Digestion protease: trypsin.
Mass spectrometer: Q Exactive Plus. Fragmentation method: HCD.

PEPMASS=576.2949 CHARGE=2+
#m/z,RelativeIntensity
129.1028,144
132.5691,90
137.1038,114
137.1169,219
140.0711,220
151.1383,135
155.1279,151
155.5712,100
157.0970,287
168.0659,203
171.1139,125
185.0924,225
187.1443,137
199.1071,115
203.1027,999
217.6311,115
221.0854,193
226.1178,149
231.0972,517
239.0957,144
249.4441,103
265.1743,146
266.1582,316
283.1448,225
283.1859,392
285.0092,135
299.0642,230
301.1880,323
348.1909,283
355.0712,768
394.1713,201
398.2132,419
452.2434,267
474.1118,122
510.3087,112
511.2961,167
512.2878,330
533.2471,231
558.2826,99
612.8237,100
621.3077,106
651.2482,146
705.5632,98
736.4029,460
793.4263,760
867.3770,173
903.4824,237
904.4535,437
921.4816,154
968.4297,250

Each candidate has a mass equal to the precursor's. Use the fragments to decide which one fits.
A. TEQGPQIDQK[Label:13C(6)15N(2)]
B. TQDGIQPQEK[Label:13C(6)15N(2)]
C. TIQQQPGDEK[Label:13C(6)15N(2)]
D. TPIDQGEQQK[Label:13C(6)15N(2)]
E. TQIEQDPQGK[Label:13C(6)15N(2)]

A - TEQGPQIDQK[Label:13C(6)15N(2)].

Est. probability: 99%
Fragment assignments:
m/z 203.1027: a(2)
m/z 793.4263: y(7)
m/z 231.0972: b(2)
m/z 736.4029: y(6)
m/z 904.4535: y(8)-NH3
m/z 398.2132: y(3)
m/z 283.1859: y(2)
m/z 266.1582: y(2)-NH3
m/z 452.2434: y(8)-H2O^2
m/z 903.4824: y(8)-H2O
m/z 137.1169: y(1)-H2O
m/z 511.2961: y(4)
m/z 921.4816: y(8)
m/z 155.1279: y(1)
m/z 226.1178: PQ internal
m/z 265.1743: y(2)-H2O